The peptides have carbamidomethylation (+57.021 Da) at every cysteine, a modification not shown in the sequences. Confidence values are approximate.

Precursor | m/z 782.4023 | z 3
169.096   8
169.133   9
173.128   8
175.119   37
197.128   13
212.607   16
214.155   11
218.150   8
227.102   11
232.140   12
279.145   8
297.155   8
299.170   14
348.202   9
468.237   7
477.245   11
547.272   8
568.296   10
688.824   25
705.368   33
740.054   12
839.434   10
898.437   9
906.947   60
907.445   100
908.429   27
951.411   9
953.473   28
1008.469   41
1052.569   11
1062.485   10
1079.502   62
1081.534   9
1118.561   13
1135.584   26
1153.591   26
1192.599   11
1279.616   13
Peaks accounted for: 299.170 IAN internal, 468.237 b9-H2O(2+), 477.245 b9(2+), 568.296 b11-H2O(2+), 705.368 y5, 839.434 b8, 907.445 y7, 953.473 b9, 1008.469 y8, 1062.485 y9-NH3, 1079.502 y9, 1135.584 b11-H2O, 1153.591 b11, 1192.599 y10, 1279.616 y11
Peptide call: TQDGRPIANLSIATSDTWRDK - 90%
Modifications: none | Elemental formula: C99H161N31O35 | Calculated mass: 2344.1771 Da | Precursor mass error: +3.4 ppm | Matched intensity: 54% | Cleavages seen: 8 of 20 | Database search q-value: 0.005 | From protein: Single-stranded DNA-binding protein (SAMN04488557_1131, A0A1I7N2Q4) | Measured neutral mass: 2344.185 Da | Order not shown by the fragments: T1-A8, S15-D16, T17-K21

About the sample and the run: Organism(s): Hyphomicrobium sp. MC8b. Sample details: strain: MC8b; material: cells; medium: mineral minimal medium; time: exponential phase; genome: PRJEB40967. Protein cleavage by trypsin. Analysis was carried out on Q Exactive HF.